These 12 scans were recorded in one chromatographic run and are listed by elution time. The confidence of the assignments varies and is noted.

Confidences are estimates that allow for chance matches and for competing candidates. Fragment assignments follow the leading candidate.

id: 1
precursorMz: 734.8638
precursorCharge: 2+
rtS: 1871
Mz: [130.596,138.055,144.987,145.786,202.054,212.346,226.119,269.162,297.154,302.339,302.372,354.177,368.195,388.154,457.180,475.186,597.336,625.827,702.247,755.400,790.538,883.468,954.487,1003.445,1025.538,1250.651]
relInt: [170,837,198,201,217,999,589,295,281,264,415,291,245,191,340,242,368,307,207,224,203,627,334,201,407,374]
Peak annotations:
y5	597.336
y7 +AS	755.400
y9 +GA	883.468
y11 +AA	1025.538
y14 +PGA	1250.651
y14(2+)	625.827
int PGA	226.119
int PGAA	297.154
int PQQ	354.177
int PGAAA	368.195
Matches:
* AM(ox)PGAAAGAASPQQPK (90%)
Theoretical neutral mass: 1467.7140 Da; Bonds covered: 5 of 15; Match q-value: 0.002; Protein's organism: Saccharomyces cerevisiae; Observed mass: 1467.713 Da

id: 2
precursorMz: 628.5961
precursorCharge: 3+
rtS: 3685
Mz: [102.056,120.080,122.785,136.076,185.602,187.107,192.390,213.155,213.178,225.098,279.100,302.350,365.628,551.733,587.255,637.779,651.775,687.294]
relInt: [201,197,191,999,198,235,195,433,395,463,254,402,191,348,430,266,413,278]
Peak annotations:
b2 +SH	225.098
b9(2+)	551.733
b10(2+) +A	587.255
b11(2+) +E	651.775
b12(2+) +A	687.294
int YD	279.100
immonium E	102.056
immonium Y	136.076
Matches:
* SHGEVHYYEAEAYDVD (90%)
Theoretical neutral mass: 1882.7646 Da; Bonds covered: 5 of 15; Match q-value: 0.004; Protein's organism: Saccharomyces cerevisiae; Observed mass: 1882.766 Da

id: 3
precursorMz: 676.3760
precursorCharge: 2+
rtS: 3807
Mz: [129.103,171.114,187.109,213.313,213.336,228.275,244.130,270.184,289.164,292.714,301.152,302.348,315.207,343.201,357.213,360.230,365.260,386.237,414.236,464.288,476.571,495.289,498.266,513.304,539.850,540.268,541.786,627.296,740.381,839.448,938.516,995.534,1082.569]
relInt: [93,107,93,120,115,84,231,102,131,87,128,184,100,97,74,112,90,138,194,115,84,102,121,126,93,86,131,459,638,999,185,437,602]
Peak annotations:
y3 +GGR	289.164
y5 +NH	540.268
y6 +S	627.296
y7 +L	740.381
y8 +V	839.448
y9 +V	938.516
y10 +G	995.534
y10(2+)	498.266
y11 +S	1082.569
y11(2+)	541.786
b2 +IG	171.114
b3 +V	270.184
b4 +S	357.213
b5 +G	414.236
b6 +V	513.304
b6-H2O	495.289
a5	386.237
int VS	187.109
int GVS	244.130
int GVSG	301.152
Matches:
* IGVSGVVLSNHGGR (99%)
Theoretical neutral mass: 1350.7368 Da; Bonds covered: 9 of 13; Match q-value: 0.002; Protein's organism: Saccharomyces cerevisiae; Observed mass: 1350.737 Da

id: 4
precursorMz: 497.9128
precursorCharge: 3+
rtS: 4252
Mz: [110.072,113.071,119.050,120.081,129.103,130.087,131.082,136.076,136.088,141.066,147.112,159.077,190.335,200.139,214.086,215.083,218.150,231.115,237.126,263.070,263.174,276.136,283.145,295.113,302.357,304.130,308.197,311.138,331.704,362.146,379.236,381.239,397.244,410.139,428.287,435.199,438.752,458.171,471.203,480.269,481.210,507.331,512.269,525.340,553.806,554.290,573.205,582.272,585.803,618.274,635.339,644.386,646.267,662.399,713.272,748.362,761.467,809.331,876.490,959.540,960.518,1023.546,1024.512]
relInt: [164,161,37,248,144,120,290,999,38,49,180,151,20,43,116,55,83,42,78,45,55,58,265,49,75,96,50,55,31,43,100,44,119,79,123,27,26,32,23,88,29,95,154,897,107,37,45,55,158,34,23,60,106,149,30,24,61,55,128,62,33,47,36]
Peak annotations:
y1 +K	147.112
y2 +A	218.150
y4 +PL	428.287
y5 +P	525.340
y5(2+)	263.174
y6 +H	662.399
y6(2+)	331.704
y7 +V	761.467
y7(2+)	381.239
y8 +D	876.490
y8(2+)	438.752
y9(2+) +M(ox)	512.269
y10(2+) +F	585.803
b2 +GT	159.077
y1-H2O	129.103
y1-NH3	130.087
y2-H2O	200.139
y9-CH4SO(2+)	480.269
y10-CH4SO(2+)	553.806
b2-H2O	141.066
b3-H2O	304.130
a2	131.082
int M(ox)D	263.070
int YF-CO	283.145
int FM(ox)	295.113
int PPL	308.197
int YF	311.138
int PPLA	379.236
int FM(ox)D	410.139
int YFM(ox)D	573.205
immonium H	110.072
immonium F	120.081
immonium Y	136.076
Matches:
* GTYFM(ox)DVHPPLAK (90%)
Theoretical neutral mass: 1490.7228 Da; Bonds covered: 10 of 12; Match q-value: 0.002; Protein's organism: Saccharomyces cerevisiae; Observed mass: 1490.717 Da

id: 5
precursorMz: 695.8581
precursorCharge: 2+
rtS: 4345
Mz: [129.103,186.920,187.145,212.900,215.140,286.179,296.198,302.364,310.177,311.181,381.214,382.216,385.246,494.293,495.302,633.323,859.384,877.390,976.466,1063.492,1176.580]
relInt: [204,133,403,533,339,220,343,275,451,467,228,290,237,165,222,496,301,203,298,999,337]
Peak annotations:
y5	633.323
y7 +T(fo)D	877.390
y8 +V	976.466
y9 +S	1063.492
y10 +I	1176.580
b2 +LT	215.140
y7-H2O	859.384
a2	187.145
Matches:
* LTISVT(fo)DTEVER (40%)
Observed mass: 1389.702 Da

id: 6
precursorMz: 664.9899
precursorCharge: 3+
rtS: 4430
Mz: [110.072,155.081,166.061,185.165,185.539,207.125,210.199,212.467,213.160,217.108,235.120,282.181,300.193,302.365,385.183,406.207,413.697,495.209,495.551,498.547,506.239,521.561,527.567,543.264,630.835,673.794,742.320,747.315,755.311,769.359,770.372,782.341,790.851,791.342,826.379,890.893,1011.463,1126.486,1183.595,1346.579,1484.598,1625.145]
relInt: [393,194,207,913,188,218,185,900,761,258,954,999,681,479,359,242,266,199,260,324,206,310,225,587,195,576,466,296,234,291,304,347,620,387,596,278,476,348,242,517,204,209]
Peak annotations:
y4	406.207
y5 +H	543.264
y7 +PE	769.359
y7(2+)	385.183
y8 +G	826.379
y8(2+)	413.697
y10 +GQ	1011.463
y10(2+)	506.239
y11 +D	1126.486
y13 +GY	1346.579
y13(2+)	673.794
y14(2+) +H	742.320
y15(2+) +P	790.851
y17(2+) +SL	890.893
b2 +VL	213.160
b3 +S	300.193
y15-NH3(2+)	782.341
b3-H2O	282.181
a2	185.165
int GP	155.081
int PH-CO	207.125
int PH	235.120
immonium H	110.072
Matches:
* VLSLPHGYDGQGPEHSSGR (99%)
Theoretical neutral mass: 1991.9450 Da; Bonds covered: 11 of 18; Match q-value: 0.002; Protein's organism: Saccharomyces cerevisiae; Observed mass: 1991.948 Da

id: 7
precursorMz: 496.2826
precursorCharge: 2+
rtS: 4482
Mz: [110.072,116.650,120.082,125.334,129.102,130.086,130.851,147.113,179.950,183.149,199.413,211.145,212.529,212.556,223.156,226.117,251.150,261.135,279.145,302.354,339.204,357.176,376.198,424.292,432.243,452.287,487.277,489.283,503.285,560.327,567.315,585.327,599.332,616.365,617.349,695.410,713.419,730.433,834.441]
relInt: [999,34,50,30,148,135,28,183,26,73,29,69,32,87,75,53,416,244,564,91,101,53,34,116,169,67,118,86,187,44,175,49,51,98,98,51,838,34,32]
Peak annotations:
y1 +K	147.113
y4 +GLD	432.243
y5 +A	503.285
y6 +L	616.365
y7 +P	713.419
b2 +(fo)-LH	279.145
b3 +P	376.198
b4 +L	489.283
b5 +A	560.327
b6 +G	617.349
b7 +L	730.433
y1-H2O	129.102
y1-NH3	130.086
y7-H2O	695.410
b2-H2O	261.135
b6-H2O	599.332
a2	251.150
precursor-H2O(2+)	487.277
int PL-CO	183.149
int PL	211.145
int PLAG	339.204
int AGLD	357.176
int PLAGL	452.287
int PLAGLD	567.315
immonium H	110.072
Matches:
* (fo)-LHPLAGLDK (85%)
Theoretical neutral mass: 990.5498 Da; Bonds covered: 7 of 8; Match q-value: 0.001; Protein's organism: Saccharomyces cerevisiae; Observed mass: 990.551 Da

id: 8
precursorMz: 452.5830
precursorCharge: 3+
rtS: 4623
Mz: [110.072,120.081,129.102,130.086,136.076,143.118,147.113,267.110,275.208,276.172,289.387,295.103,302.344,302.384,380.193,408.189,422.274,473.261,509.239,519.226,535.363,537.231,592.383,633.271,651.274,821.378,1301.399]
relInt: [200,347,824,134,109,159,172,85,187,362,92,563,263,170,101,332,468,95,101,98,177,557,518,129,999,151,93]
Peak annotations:
y1 +K	147.113
y2 +K	275.208
y3 +F	422.274
y4 +I	535.363
y5 +G	592.383
b2 +(fo)-EH	295.103
b3 +L	408.189
b4 +E	537.231
b5 +N	651.274
b7 +LG	821.378
y1-H2O	129.102
y1-NH3	130.086
b4-H2O	519.226
a2	267.110
a3	380.193
a4	509.239
int FK	276.172
immonium H	110.072
immonium F	120.081
Matches:
* (fo)-EHLENLGIFKK (90%)
Theoretical neutral mass: 1354.7245 Da; Bonds covered: 9 of 10; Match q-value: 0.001; Protein's organism: Saccharomyces cerevisiae; Observed mass: 1354.727 Da

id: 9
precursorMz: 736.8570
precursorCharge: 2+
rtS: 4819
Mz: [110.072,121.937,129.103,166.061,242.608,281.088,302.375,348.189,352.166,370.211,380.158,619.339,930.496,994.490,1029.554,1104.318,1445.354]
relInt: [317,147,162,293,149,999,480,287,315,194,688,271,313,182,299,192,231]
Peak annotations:
y4	348.189
y7 +TGI	619.339
y10 +DM(ox)I	994.490
b1 +(fo)-H	166.061
b2 +D	281.088
b3 +V	380.158
y1-H2O	129.103
y10-CH4SO	930.496
y11-CH4SO	1029.554
a3	352.166
immonium H	110.072
Matches:
* (fo)-HDVVDM(ox)ITGIGGSK (40%)
Observed mass: 1471.699 Da

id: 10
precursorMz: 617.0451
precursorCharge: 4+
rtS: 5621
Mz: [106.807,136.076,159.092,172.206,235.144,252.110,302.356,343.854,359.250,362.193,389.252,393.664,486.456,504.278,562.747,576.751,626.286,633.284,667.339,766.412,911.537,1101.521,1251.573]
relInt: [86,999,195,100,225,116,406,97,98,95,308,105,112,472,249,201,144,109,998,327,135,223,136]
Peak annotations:
y3 +LTR	389.252
y4 +D	504.278
y5 +Y	667.339
y6 +V	766.412
y9 +N(deam)GY	1101.521
b2 +HN	252.110
b9(2+)	576.751
b10 +V	1251.573
b10(2+)	626.286
b3-H2O	362.193
immonium Y	136.076
immonium W	159.092
Matches:
* HNKPDDC(cam)WVVIN(deam)GYVYDLTR (90%)
Theoretical neutral mass: 2464.1481 Da; Bonds covered: 8 of 19; Protein's organism: Saccharomyces cerevisiae; Observed mass: 2464.151 Da

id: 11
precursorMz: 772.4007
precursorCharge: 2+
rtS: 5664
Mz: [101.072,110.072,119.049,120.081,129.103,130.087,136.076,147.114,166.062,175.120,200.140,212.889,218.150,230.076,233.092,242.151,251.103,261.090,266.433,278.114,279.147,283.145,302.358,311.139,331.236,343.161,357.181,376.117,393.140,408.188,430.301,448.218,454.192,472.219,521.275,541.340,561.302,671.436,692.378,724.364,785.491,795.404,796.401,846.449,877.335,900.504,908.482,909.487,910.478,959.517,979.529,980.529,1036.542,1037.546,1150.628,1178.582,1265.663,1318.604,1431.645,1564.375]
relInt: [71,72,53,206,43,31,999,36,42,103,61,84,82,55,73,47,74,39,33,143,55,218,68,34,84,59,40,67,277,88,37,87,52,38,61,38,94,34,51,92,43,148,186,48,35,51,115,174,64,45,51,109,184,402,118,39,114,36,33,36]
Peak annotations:
y1 +R	175.120
y6	692.378
y11	1265.663
b1 +(fo)-H	166.062
b2 +L	279.147
b3 +E	408.188
b4 +L	521.275
y8-CH4SO	846.449
immonium H	110.072
immonium Y	136.076
Matches:
* (fo)-HLELLAM(ox)PGSLYR (45%)
Observed mass: 1542.787 Da

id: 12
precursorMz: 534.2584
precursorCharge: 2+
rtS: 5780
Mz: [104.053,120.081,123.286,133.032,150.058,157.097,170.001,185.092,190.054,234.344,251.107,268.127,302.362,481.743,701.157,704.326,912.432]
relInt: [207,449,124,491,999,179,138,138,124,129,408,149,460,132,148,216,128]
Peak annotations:
y1 +M	150.058
y2 +T	251.107
b2 +SP	185.092
b7	704.326
b3-H2O	268.127
a2	157.097
immonium M	104.053
immonium F	120.081
Matches:
* SPTFVGDLTM (90%)
Theoretical neutral mass: 1066.5005 Da; Bonds covered: 4 of 9; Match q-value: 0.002; Protein's organism: Saccharomyces cerevisiae; Observed mass: 1066.502 Da

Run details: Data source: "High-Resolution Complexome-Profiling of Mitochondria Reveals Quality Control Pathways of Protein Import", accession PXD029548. The sample was obtained from Saccharomyces cerevisiae. Complexome profiling of yeast mitochondria: digitonin-solubilised mitochondrial protein assemblies were separated by blue native gel electrophoresis, the gel lane was cryo-sliced into 0.3 mm slices and each slice was analysed by quantitative LC-MS to build abundance-mass profiles for the mitochondrial proteome. The profiles were used to find assemblies and quality-control factors at the protein import gate. Recorded for this sample: material: isolated mitochondria; extract: digitonin-solubilised protein complexes, blue native gel slice; fraction: gel slice 113. The enzyme used for digestion was trypsin. Data acquired on Orbitrap Exploris 480.